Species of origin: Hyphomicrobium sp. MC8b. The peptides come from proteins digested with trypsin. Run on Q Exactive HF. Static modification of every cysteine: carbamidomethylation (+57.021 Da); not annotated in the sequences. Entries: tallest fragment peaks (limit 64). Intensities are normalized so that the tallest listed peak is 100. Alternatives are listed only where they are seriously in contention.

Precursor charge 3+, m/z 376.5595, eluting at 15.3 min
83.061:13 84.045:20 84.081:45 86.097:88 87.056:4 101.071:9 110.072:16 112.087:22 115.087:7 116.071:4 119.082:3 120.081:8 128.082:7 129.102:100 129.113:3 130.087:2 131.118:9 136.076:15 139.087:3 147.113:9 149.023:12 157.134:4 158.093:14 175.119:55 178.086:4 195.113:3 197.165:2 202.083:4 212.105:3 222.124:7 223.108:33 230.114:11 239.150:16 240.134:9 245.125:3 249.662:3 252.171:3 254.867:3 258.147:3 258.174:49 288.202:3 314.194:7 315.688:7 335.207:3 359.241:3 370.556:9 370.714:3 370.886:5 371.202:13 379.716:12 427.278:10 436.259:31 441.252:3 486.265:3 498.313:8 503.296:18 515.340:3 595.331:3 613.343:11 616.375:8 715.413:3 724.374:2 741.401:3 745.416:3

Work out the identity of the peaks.
175.12: y1 +R
515.34: y4 +ALR
258.17: y4²⁺
315.69: y5²⁺ +D
379.72: y6²⁺ +Q
436.26: y7²⁺ +L
158.09: y1-NH3
314.19: y2-NH3
427.28: y3-NH3
249.66: y4-NH3²⁺
741.40: y6-NH3
370.71: y6-H2O²⁺
371.20: y6-NH3²⁺
239.15: b2-H2O
240.13: b2-NH3
101.07: a1
370.56: precursor-H2O³⁺
370.89: precursor-NH3³⁺
84.05: Q-NH3 immonium
84.08: K-NH3 immonium
86.10: L/I immonium
112.09: R-NH3 immonium
129.11: R immonium

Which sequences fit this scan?
QKLQDALRR (0.99)

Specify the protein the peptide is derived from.
Coenzyme A transferase (HYPDE_37498, N0BFE3, Hyphomicrobium denitrificans), residues 615 to 623.

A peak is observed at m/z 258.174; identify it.
Ion y4²⁺ is the peak at m/z 258.174: the last 4 residues (ALRR), charge 2+.

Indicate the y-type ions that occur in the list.
y1, y4, y5, y6 and y7.

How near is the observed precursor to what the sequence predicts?
The m/z should be 376.5596 in theory, so the error is -0.4 ppm.